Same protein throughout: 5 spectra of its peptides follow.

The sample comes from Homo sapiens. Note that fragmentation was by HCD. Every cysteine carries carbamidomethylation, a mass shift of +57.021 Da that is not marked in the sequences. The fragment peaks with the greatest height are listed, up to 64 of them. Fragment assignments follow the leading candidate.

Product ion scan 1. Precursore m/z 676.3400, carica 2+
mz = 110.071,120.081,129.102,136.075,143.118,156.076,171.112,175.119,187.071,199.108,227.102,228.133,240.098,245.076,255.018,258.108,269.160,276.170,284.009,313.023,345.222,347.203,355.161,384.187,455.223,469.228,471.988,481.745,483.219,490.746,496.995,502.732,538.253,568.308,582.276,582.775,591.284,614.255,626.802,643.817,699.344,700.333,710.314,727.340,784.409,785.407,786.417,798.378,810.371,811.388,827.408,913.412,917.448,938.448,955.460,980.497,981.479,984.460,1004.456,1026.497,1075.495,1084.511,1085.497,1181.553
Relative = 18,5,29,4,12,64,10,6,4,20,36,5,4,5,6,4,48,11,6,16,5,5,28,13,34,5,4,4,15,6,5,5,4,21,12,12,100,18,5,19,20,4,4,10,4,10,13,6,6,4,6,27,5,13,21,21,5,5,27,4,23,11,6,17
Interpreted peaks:
m/z 156.076: y_1+
m/z 269.160: y_2+
m/z 384.187: y_3+
m/z 455.223: y_4+
m/z 568.308: y_5+
m/z 699.344: y_6+
m/z 827.408: y_7+
m/z 955.460: y_8+
m/z 1084.511: y_9+
m/z 1181.553: y_10+
m/z 591.284: y_10++
m/z 626.802: y_11++
m/z 171.112: b_2+
m/z 469.228: y_8-H2O++
m/z 582.276: y_10-H2O++
m/z 582.775: y_10-NH3++
m/z 143.118: a_2+
m/z 187.071: AD internal
m/z 199.108: PE-CO internal
m/z 227.102: PE internal
m/z 240.098: EQ-H2O internal
m/z 258.108: EQ internal
m/z 355.161: PEQ internal
m/z 483.219: PEQQ internal
m/z 614.255: PEQQM internal
m/z 727.340: PEQQMI internal
m/z 110.071: immonium H
Shortlist:
  VAPEQQMIADIH | highly likely, 90%

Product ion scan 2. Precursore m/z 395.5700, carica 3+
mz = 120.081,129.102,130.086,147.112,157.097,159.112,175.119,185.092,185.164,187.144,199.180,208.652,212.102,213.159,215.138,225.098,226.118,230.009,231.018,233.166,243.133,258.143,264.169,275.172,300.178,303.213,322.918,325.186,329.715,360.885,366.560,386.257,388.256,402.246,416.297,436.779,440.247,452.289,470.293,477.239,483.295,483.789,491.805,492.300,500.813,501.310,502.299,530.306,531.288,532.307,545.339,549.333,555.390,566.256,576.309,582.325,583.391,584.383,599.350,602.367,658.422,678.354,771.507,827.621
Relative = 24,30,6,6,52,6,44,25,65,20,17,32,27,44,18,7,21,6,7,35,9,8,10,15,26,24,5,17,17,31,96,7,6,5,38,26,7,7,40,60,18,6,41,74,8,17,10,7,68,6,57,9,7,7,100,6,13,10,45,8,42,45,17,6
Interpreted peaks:
m/z 175.119: y_1+
m/z 303.213: y_2+
m/z 416.297: y_3+
m/z 208.652: y_3++
m/z 545.339: y_4+
m/z 658.422: y_5+
m/z 329.715: y_5++
m/z 771.507: y_6+
m/z 386.257: y_6++
m/z 436.779: y_7++
m/z 500.813: y_8++
m/z 549.333: y_9++
m/z 366.560: y_9+++
m/z 185.092: b_2+
m/z 264.169: y_4-H2O++
m/z 491.805: y_8-H2O++
m/z 492.300: y_8-NH3++
m/z 157.097: a_2+
m/z 440.247: PQTL internal
Shortlist:
  SPQTLLELKR | almost certain, 99%

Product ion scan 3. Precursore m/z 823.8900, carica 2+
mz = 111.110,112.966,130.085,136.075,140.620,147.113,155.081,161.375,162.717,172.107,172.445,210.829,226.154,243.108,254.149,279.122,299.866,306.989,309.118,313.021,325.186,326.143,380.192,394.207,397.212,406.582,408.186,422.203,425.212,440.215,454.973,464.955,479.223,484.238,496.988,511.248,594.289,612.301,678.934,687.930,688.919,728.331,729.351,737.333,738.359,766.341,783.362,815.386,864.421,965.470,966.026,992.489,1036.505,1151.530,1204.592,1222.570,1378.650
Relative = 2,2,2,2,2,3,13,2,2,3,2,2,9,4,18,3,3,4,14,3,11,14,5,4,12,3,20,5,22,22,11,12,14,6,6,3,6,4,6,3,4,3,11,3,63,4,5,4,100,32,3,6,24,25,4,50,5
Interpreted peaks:
m/z 147.113: y_1+
m/z 484.238: y_4+
m/z 864.421: y_7+
m/z 965.470: y_8+
m/z 1036.505: y_9+
m/z 1151.530: y_10+
m/z 1222.570: y_11+
m/z 1378.650: y_13+
m/z 738.359: y_14++
m/z 326.143: b_4+
m/z 425.212: b_5+
m/z 783.362: b_9+
m/z 130.085: y_1-NH3+
m/z 729.351: y_14-H2O++
m/z 309.118: b_4-NH3+
m/z 408.186: b_5-NH3+
m/z 479.223: b_6-NH3+
m/z 766.341: b_9-NH3+
m/z 155.081: PG internal
m/z 254.149: PGV internal
m/z 325.186: PGVA internal
m/z 440.215: PGVAD internal
m/z 511.248: PGVADA internal
m/z 136.075: immonium Y
Shortlist:
  GNPGVADATPPWSSYK | almost certain, 98%

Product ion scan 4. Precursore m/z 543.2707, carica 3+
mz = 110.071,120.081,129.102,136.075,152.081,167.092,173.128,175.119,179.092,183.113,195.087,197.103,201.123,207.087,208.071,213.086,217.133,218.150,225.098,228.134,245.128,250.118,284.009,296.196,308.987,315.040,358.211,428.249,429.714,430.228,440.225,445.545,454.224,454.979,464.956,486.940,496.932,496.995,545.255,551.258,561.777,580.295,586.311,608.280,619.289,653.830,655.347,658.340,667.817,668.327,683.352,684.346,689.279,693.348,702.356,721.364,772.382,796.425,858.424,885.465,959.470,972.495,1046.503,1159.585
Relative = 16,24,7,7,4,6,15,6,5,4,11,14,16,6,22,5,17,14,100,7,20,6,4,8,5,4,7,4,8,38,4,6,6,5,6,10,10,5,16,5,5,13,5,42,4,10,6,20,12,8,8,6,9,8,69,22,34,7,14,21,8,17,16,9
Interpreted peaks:
m/z 175.119: y_1+
m/z 551.258: y_5+
m/z 608.280: y_6+
m/z 721.364: y_7+
m/z 858.424: y_8+
m/z 429.714: y_8++
m/z 959.470: y_9+
m/z 1046.503: y_10+
m/z 1159.585: y_11+
m/z 580.295: y_11++
m/z 653.830: y_12++
m/z 702.356: y_13++
m/z 225.098: b_2+
m/z 454.224: b_8++
m/z 693.348: y_13-H2O++
m/z 207.087: b_2-H2O+
m/z 197.103: a_2+
m/z 173.128: LS-CO internal
m/z 183.113: LS-H2O internal
m/z 201.123: LS internal
m/z 217.133: PF-CO internal
m/z 245.128: PF internal
m/z 358.211: PFL internal
m/z 683.352: PFLSTH internal
m/z 110.071: immonium H
m/z 120.081: immonium F
Shortlist:
  SHPFLSTHLGSSMAR | almost certain, 99%

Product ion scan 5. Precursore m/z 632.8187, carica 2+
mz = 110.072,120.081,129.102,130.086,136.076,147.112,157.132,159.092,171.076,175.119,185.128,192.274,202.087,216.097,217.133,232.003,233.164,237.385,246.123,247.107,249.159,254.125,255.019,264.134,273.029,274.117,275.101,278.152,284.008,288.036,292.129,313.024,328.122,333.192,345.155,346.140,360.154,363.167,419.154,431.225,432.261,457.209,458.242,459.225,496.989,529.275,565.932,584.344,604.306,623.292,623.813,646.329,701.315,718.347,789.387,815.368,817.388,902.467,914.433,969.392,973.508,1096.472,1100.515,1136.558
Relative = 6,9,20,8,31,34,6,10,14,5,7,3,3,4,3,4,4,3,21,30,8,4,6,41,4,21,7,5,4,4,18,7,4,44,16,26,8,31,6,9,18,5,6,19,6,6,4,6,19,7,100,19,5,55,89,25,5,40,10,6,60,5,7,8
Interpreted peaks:
m/z 147.112: y_1+
m/z 333.192: y_2+
m/z 432.261: y_3+
m/z 604.306: y_5+
m/z 789.387: y_7+
m/z 902.467: y_8+
m/z 973.508: y_9+
m/z 1136.558: y_10+
m/z 292.129: b_2+
m/z 363.167: b_3+
m/z 718.347: b_7+
m/z 129.102: y_1-H2O+
m/z 130.086: y_1-NH3+
m/z 274.117: b_2-H2O+
m/z 275.101: b_2-NH3+
m/z 345.155: b_3-H2O+
m/z 346.140: b_3-NH3+
m/z 458.242: b_4-H2O+
m/z 459.225: b_4-NH3+
m/z 529.275: b_5-H2O+
m/z 701.315: b_7-NH3+
m/z 815.368: b_8-H2O+
m/z 914.433: b_9-H2O+
m/z 1100.515: b_10-H2O+
m/z 264.134: a_2+
m/z 623.813: parent-H2O++
m/z 157.132: AL-CO internal
m/z 185.128: AL internal
m/z 136.076: immonium Y
m/z 159.092: immonium W
Shortlist:
  QYALANGDVWK | almost certain, 99%

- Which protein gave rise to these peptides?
  Protein phosphatase 1 regulatory inhibitor subunit 16B (PPP1R16B, Q96T49).

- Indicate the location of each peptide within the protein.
  VAPEQQMIADIH (202-213), QYALANGDVWK (436-446), GNPGVADATPPWSSYK (458-473), SPQTLLELKR (476-485), SHPFLSTHLGSSMAR (494-508).

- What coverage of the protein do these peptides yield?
  Coverage 11% (64/567 residues).